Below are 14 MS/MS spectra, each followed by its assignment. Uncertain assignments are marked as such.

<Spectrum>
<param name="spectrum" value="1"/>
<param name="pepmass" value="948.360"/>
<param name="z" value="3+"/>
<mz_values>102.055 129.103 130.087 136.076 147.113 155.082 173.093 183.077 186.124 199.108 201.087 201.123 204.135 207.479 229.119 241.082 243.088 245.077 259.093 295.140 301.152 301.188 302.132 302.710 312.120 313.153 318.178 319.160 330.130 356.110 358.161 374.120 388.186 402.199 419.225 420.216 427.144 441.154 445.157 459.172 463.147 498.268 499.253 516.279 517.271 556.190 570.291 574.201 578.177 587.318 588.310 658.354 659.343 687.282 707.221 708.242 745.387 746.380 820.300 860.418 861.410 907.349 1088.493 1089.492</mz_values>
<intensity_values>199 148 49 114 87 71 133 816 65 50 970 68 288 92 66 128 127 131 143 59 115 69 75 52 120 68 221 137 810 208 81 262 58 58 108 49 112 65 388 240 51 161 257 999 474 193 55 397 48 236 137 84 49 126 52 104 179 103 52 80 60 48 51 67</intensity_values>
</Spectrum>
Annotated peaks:
- 147.113: y1
- 204.135: y2
- 318.178: y3
- 419.225: y4
- 516.279: y5
- 587.318: y6
- 658.354: y7
- 745.387: y8
- 860.418: y9
- 1088.493: y11
- 129.103: y1-H2O
- 130.087: y1-NH3
- 186.124: y2-H2O
- 301.152: y3-NH3
- 402.199: y4-NH3
- 498.268: y5-H2O
- 499.253: y5-NH3
- 570.291: y6-NH3
- 295.140: internal PTN-H2O
- 312.120: internal AEE-H2O
- 313.153: internal PTN
- 330.130: internal AEE
- 356.110: internal EED-H2O
- 358.161: internal EDL
- 374.120: internal EED
- 445.157: internal AEED
- 102.055: imm E
- 136.076: imm Y
- 1089.492: y11 isotope
Leading candidate: S[Phospho]AEEDLIDYS[Phospho]DDELNNDSAAPTNGK
How sure: 0.50
Other possibilities: S[Phospho]AEEDLIDY[Phospho]SDDELNNDSAAPTNGK (confidence 0.35); something else (confidence 0.15)
Same sequence; the site is what is uncertain.

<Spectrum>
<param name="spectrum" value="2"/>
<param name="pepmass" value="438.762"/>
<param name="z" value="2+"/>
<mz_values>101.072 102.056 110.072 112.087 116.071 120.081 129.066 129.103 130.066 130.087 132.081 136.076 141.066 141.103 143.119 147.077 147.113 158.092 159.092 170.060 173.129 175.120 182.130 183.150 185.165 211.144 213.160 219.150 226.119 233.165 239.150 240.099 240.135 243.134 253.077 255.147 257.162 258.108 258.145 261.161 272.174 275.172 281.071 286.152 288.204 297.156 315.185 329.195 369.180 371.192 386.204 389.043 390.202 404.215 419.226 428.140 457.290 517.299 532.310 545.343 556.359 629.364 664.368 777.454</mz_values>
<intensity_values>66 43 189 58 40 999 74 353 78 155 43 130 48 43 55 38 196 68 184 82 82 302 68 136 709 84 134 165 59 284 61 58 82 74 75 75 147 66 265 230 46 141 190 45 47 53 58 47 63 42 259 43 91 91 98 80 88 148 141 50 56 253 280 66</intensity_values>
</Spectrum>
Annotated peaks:
- 147.113: y1
- 275.172: y2
- 404.215: y3
- 517.299: y4
- 664.368: y5
- 777.454: y6
- 213.160: b2
- 129.103: y1-H2O
- 130.087: y1-NH3
- 257.162: y2-H2O
- 258.145: y2-NH3
- 386.204: y3-H2O
- 185.165: a2
- 233.165: internal LF-CO
- 240.099: internal EQ-H2O
- 243.134: internal LE
- 258.108: internal EQ
- 261.161: internal LF
- 371.192: internal LEQ
- 390.202: internal FLE
- 101.072: imm Q
- 102.056: imm E
- 120.081: imm F
Leading candidate: VLFLEQK
How sure: 0.99
Theoretical neutral mass: 875.5117 Da | Backbone bonds with an ion: 6 of 6

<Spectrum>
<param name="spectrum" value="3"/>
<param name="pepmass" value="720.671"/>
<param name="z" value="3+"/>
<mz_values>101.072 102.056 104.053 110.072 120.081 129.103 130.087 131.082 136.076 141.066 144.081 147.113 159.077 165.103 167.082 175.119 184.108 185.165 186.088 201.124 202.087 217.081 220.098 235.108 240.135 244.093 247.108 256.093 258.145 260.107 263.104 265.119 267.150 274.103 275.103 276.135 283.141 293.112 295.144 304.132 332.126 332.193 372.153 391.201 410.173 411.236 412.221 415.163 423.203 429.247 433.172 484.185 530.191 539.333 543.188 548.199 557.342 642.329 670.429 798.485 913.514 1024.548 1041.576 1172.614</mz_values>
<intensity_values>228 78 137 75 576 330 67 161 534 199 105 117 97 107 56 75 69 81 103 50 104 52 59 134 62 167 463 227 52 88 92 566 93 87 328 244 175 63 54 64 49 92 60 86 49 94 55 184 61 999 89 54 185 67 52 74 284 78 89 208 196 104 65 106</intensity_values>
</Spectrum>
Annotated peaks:
- 147.113: y1
- 332.193: y3
- 429.247: y4
- 557.342: y5
- 670.429: y6
- 798.485: y8
- 913.514: y9
- 1041.576: y10
- 1172.614: y11
- 293.112: b2
- 129.103: y1-H2O
- 130.087: y1-NH3
- 258.145: y2-NH3
- 411.236: y4-H2O
- 412.221: y4-NH3
- 1024.548: y10-NH3
- 642.329: y12-NH3^2
- 275.103: b2-H2O
- 332.126: b3-H2O
- 433.172: b4-H2O
- 548.199: b5-H2O
- 102.056: a1
- 265.119: a2
- 131.082: internal GT-CO
- 141.066: internal GT-H2O
- 159.077: internal GT
- 186.088: internal GQ
- 217.081: internal TD
- 235.108: internal DF-CO
- 244.093: internal QD
- 256.093: internal GTD-H2O
- 260.107: internal QM
- 263.104: internal DF
- 267.150: internal FF-CO
- 274.103: internal GTD
- 276.135: internal FQ
- 283.141: internal PGQ
- 295.144: internal FF
- 372.153: internal QDGA
- 410.173: internal DFF
- 423.203: internal FFQ
- 101.072: imm Q
- 104.053: imm M
- 120.081: imm F
- 136.076: imm Y
Leading candidate: EYGTDFFQMQDGAIKPGQK
How sure: 0.99
Theoretical neutral mass: 2158.9994 Da | Backbone bonds with an ion: 10 of 18

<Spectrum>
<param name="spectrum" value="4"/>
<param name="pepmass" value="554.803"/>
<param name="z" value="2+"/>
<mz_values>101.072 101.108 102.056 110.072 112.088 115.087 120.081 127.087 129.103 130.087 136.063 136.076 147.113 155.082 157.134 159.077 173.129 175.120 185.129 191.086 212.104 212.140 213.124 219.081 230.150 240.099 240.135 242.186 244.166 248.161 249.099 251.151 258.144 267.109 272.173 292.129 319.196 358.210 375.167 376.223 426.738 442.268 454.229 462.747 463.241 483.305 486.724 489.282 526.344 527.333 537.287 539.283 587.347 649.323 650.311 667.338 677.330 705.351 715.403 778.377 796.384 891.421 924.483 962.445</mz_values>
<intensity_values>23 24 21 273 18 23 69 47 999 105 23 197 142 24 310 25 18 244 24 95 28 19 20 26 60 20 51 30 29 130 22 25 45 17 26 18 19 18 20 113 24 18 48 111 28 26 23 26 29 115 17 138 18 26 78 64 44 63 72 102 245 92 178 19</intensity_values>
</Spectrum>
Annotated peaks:
- 147.113: y1
- 248.161: y2
- 319.196: y3
- 376.223: y4
- 539.283: y5
- 667.338: y6
- 796.384: y7
- 924.483: y8
- 462.747: y8^2
- 185.129: b2
- 442.268: b4
- 129.103: y1-H2O
- 130.087: y1-NH3
- 230.150: y2-H2O
- 358.210: y4-H2O
- 649.323: y6-H2O
- 650.311: y6-NH3
- 778.377: y7-H2O
- 454.229: y8-NH3^2
- 157.134: a2
- 240.135: internal KE-H2O
- 242.186: internal LK
- 258.144: internal KE
- 292.129: internal QY
- 101.072: imm Q
- 101.108: imm K
- 102.056: imm E
- 136.076: imm Y
Leading candidate: ALKEQYGATK
How sure: 0.99
Theoretical neutral mass: 1107.5924 Da | Backbone bonds with an ion: 8 of 9

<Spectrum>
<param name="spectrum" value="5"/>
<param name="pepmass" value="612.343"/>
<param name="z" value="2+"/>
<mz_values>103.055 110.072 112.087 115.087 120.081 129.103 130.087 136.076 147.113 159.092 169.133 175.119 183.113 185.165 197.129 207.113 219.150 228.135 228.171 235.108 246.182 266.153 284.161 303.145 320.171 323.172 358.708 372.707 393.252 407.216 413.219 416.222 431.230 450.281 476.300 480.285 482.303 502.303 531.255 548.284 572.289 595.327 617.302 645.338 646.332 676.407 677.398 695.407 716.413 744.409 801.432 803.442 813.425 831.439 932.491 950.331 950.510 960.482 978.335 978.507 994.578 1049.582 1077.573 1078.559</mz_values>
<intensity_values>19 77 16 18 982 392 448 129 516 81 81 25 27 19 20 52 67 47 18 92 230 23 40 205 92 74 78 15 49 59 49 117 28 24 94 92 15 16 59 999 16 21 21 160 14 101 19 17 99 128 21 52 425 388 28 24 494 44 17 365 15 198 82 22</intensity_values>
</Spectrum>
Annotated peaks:
- 147.113: y1
- 246.182: y2
- 393.252: y3
- 480.285: y4
- 676.407: y6
- 320.171: b2
- 548.284: b4
- 645.338: b5
- 323.172: b5^2
- 744.409: b6
- 372.707: b6^2
- 831.439: b7
- 416.222: b7^2
- 978.507: b8
- 1077.573: b9
- 129.103: y1-H2O
- 130.087: y1-NH3
- 228.171: y2-H2O
- 303.145: b2-NH3
- 531.255: b4-NH3
- 813.425: b7-H2O
- 407.216: b7-H2O^2
- 716.413: a6
- 803.442: a7
- 950.510: a8
- 1049.582: a9
- 169.133: internal PV-CO
- 197.129: internal PV
- 207.113: internal SF-CO
- 235.108: internal SF
- 266.153: internal PVS-H2O
- 284.161: internal PVS
- 431.230: internal PVSF
- 112.087: imm R-NH3
- 120.081: imm F
- 136.076: imm Y
Leading candidate: YRIDPVSFVK
How sure: 0.99
Theoretical neutral mass: 1222.6710 Da | Backbone bonds with an ion: 7 of 9

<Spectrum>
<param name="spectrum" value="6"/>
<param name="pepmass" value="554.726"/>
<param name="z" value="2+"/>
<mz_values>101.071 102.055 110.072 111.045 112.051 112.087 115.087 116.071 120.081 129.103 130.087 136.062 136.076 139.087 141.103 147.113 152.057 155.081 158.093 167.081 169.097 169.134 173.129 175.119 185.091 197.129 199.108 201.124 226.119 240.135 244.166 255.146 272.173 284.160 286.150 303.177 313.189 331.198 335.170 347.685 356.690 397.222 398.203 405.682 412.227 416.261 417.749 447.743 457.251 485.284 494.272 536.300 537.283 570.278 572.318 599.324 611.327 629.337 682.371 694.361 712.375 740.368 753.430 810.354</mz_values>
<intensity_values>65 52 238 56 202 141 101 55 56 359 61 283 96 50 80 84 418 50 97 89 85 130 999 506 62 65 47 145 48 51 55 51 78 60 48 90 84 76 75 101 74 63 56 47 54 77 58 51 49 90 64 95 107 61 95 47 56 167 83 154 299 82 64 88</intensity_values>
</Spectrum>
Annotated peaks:
- 175.119: y1
- 303.177: y2
- 416.261: y3
- 201.124: b2
- 158.093: y1-NH3
- 286.150: y2-NH3
- 485.284: y4-H3PO4
- 572.318: y5-H3PO4
- 629.337: y6-H3PO4
- 810.354: y7-H3PO4
- 405.682: y7-H3PO4^2
- 284.160: b3-H3PO4
- 173.129: a2
- 101.071: imm Q
- 112.087: imm R-NH3
Leading candidate: SLT[Phospho]GSS[Phospho]LQR
How sure: 0.80
Other possibilities: SLT[Phospho]GS[Phospho]SLQR (confidence 0.15)
Same sequence; the site is what is uncertain.

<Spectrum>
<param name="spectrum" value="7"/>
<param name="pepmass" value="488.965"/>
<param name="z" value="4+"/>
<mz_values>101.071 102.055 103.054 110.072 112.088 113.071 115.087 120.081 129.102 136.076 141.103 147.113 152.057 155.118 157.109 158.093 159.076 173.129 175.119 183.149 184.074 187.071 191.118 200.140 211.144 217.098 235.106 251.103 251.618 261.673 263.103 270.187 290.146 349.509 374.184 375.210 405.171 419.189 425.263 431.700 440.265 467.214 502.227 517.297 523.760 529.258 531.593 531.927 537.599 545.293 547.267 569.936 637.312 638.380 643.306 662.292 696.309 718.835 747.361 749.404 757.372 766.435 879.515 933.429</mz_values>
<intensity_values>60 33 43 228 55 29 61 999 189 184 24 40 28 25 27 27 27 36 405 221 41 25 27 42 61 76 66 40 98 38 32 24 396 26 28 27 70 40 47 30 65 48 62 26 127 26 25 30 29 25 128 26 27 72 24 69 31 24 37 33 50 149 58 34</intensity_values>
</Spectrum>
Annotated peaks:
- 175.119: y1
- 290.146: y2
- 405.171: y3
- 502.227: y4
- 251.618: y4^2
- 696.309: y6
- 523.760: y9^2
- 349.509: y9^3
- 263.103: b2
- 157.109: y1-H2O
- 158.093: y1-NH3
- 235.106: a2
- 545.293: internal PPRGH
- 110.072: imm H
- 112.088: imm R-NH3
- 120.081: imm F
- 136.076: imm Y
Leading candidate: FDYGRST[Phospho]PPRGHPDDR
How sure: 0.65
Other possibilities: FDYGRS[Phospho]TPPRGHPDDR (confidence 0.15); FDY[Phospho]GRSTPPRGHPDDR (confidence 0.10)
Same sequence; the site is what is uncertain.

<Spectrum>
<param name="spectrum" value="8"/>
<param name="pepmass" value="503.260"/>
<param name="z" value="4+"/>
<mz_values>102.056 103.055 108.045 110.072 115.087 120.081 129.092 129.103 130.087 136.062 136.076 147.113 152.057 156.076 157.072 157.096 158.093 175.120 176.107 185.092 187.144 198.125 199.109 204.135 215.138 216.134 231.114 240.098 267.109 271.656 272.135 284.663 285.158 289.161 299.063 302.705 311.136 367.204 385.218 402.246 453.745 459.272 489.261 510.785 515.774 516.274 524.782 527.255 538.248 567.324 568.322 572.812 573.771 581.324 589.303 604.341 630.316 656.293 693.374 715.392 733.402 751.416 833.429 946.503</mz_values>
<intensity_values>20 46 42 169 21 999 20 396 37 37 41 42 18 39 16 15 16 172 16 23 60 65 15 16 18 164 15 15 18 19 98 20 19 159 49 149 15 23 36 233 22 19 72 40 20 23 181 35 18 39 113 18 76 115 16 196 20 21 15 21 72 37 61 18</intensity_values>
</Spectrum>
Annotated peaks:
- 175.120: y1
- 289.161: y2
- 402.246: y3
- 604.341: y5
- 751.416: y6
- 216.134: b2
- 538.248: b9^2
- 573.771: b10^2
- 630.316: b11^2
- 158.093: y1-NH3
- 272.135: y2-NH3
- 385.218: y3-NH3
- 733.402: y6-H2O
- 367.204: y6-H2O^2
- 459.272: y8-H2O^2
- 198.125: b2-H2O
- 199.109: b2-NH3
- 285.158: b3-H3PO4
- 453.745: b8-H3PO4^2
- 489.261: b9-H3PO4^2
- 524.782: b10-H3PO4^2
- 581.324: b11-H3PO4^2
- 187.144: internal TL-CO
- 215.138: internal TL
- 267.109: internal HE
- 102.056: imm E
- 110.072: imm H
- 120.081: imm F
Leading candidate: SKS[Phospho]KVHEQAALFTTLNR
How sure: 0.50
Other possibilities: S[Phospho]KSKVHEQAALFTTLNR (confidence 0.45)
Same sequence; the site is what is uncertain.

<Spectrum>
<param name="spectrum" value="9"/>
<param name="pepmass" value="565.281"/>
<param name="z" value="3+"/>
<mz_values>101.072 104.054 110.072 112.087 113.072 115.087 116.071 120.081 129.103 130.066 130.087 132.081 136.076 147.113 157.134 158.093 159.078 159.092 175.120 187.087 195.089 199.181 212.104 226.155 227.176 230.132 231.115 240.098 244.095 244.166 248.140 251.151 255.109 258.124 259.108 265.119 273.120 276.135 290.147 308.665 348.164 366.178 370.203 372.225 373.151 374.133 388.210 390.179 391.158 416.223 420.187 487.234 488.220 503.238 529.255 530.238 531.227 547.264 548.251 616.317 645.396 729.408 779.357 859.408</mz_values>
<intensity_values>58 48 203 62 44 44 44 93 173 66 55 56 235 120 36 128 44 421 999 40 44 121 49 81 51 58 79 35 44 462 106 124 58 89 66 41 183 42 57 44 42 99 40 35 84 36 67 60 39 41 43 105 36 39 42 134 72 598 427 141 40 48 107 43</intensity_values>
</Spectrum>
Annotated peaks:
- 147.113: y1
- 244.166: y2
- 779.357: y6
- 390.179: y6^2
- 251.151: b2
- 388.210: b3
- 616.317: b5
- 308.665: b5^2
- 729.408: b6
- 129.103: y1-H2O
- 130.087: y1-NH3
- 226.155: y2-H2O
- 370.203: b3-H2O
- 366.178: internal HLD
- 503.238: internal HHLD
- 101.072: imm Q
- 110.072: imm H
- 136.076: imm Y
- 159.092: imm W
Leading candidate: LHHLDLWYEQDPK
How sure: 0.99
Theoretical neutral mass: 1692.8260 Da | Backbone bonds with an ion: 7 of 12

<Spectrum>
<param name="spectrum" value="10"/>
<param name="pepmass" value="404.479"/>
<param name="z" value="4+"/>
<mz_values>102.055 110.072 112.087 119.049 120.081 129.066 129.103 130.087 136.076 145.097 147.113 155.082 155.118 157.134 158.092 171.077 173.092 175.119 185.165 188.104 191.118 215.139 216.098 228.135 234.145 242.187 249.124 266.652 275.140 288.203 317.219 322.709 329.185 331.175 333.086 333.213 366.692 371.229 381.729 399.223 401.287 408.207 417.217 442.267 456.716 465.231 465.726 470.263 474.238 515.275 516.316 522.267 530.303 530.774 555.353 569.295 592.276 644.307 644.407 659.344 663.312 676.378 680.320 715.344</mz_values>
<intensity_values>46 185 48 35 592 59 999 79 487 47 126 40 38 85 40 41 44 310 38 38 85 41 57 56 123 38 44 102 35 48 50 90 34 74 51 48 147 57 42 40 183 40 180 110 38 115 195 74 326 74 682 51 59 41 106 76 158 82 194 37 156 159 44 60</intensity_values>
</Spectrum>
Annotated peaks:
- 175.119: y1
- 266.652: y4^2
- 331.175: y5^2
- 366.692: y6^2
- 417.217: y7^2
- 474.238: y8^2
- 530.774: y9^2
- 242.187: b2
- 371.229: b3
- 555.353: b5
- 442.267: b8^2
- 158.092: y1-NH3
- 515.275: y4-NH3
- 644.307: y5-NH3
- 715.344: y6-NH3
- 408.207: y7-H2O^2
- 465.231: y8-H2O^2
- 465.726: y8-NH3^2
- 522.267: y9-NH3^2
- 234.145: b4-NH3^2
- 329.185: internal INT
- 102.055: imm E
- 112.087: imm R-NH3
Leading candidate: IKEIAINTAESNRR
How sure: 0.99
Theoretical neutral mass: 1613.8849 Da | Backbone bonds with an ion: 9 of 13

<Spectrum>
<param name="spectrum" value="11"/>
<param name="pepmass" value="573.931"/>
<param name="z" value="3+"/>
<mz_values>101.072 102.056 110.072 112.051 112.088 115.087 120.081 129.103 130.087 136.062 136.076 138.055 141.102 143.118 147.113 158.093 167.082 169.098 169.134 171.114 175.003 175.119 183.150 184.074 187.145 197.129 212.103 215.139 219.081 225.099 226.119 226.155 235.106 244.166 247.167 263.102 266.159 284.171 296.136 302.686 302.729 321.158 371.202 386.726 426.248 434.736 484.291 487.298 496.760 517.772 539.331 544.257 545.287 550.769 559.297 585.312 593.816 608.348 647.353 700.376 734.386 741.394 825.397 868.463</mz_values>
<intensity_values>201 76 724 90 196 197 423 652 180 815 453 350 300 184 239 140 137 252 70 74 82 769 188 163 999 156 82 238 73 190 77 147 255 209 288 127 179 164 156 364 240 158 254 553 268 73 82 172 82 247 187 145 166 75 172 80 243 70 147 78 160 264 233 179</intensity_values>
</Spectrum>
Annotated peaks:
- 147.113: y1
- 284.171: y2
- 371.202: y3
- 484.291: y4
- 647.353: y5
- 734.386: y6
- 129.103: y1-H2O
- 130.087: y1-NH3
- 426.248: b4-H3PO4
- 539.331: b5-H3PO4
- 741.394: b7-H3PO4
- 110.072: imm H
- 112.088: imm R-NH3
- 136.076: imm Y
Leading candidate: RISS[Phospho]ISDM[Oxidation]SYLSHK
How sure: 0.45
Other possibilities: RIS[Phospho]SISDM[Oxidation]SYLSHK (confidence 0.40); RISSIS[Phospho]DM[Oxidation]SYLSHK (confidence 0.15)
Same sequence; the site is what is uncertain.

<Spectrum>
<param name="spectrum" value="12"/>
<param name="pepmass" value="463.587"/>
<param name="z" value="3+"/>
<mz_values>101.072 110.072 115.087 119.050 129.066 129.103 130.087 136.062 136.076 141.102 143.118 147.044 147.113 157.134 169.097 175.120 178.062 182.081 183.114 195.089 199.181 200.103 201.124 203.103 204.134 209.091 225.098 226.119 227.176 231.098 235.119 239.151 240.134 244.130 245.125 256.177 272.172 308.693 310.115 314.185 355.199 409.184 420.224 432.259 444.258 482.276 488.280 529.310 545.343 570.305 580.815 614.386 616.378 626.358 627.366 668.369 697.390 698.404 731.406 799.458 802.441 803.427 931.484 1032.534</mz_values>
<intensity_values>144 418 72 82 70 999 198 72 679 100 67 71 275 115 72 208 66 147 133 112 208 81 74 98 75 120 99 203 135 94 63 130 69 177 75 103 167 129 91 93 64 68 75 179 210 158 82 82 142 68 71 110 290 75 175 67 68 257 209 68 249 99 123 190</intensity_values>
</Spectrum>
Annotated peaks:
- 147.113: y1
- 432.259: y3
- 545.343: y4
- 616.378: y5
- 308.693: y5^2
- 731.406: y6
- 802.441: y7
- 931.484: y8
- 1032.534: y9
- 580.815: y10^2
- 129.103: y1-H2O
- 130.087: y1-NH3
- 201.124: a2
Leading candidate: LDKTEADAIREK
How sure: 0.99
Theoretical neutral mass: 1387.7307 Da | Backbone bonds with an ion: 9 of 11

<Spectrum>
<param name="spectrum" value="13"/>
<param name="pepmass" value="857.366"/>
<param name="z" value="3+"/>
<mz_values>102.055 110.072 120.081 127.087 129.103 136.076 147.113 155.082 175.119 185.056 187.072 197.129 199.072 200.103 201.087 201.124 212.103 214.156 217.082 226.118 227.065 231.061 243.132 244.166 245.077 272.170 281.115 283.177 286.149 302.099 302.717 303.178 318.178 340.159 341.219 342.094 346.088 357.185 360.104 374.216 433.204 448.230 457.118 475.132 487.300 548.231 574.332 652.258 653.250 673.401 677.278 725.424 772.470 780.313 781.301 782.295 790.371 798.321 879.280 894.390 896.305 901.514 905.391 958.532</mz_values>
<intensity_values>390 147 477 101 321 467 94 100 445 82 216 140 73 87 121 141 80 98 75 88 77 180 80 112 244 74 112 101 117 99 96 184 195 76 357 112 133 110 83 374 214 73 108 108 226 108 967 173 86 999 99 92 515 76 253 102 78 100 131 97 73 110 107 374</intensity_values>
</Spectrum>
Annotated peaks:
- 175.119: y1
- 303.178: y2
- 374.216: y3
- 487.300: y4
- 574.332: y5
- 673.401: y6
- 772.470: y7
- 901.514: y8
- 958.532: y9
- 896.305: b7
- 286.149: y2-NH3
- 357.185: y3-NH3
- 798.321: b7-H3PO4
- 879.280: b7-NH3
- 214.156: a2
- 187.072: internal EG
- 200.103: internal AQ
- 201.124: internal SL
- 217.082: internal ED-CO
- 227.065: internal ED-H2O
- 231.061: internal DD
- 245.077: internal ED
- 302.099: internal DEG
- 342.094: internal EDD-H2O
- 346.088: internal DDD
- 360.104: internal EDD
- 475.132: internal EDDD
- 102.055: imm E
Leading candidate: QIES[Phospho]DNELEDDDEGEVVSLAQR
How sure: 0.90
Theoretical neutral mass: 2569.0705 Da | Backbone bonds with an ion: 10 of 21

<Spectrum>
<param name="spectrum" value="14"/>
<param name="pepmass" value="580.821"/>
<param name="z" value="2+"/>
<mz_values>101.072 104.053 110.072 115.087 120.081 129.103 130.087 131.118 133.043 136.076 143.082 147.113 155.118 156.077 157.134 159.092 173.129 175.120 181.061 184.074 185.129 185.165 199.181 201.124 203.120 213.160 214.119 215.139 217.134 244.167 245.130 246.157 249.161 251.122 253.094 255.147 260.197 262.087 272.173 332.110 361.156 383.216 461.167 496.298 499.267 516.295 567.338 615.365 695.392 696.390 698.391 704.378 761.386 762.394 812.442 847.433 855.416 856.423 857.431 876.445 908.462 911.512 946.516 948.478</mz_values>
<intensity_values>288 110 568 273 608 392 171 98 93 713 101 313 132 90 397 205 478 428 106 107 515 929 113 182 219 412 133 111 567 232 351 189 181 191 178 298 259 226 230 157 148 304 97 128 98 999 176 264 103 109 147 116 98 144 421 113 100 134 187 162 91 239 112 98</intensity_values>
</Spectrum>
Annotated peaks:
- 147.113: y1
- 260.197: y2
- 847.433: y8
- 948.478: y9
- 213.160: b2
- 129.103: y1-H2O
- 130.087: y1-NH3
- 185.165: a2
- 159.092: imm W
Leading candidate: VLTASADGWIK
How sure: 0.80
Other possibilities: something else (confidence 0.20)

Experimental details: The sample under study is from Neurospora crassa. Digestion protease: trypsin. For these measurements the instrument was Q Exactive.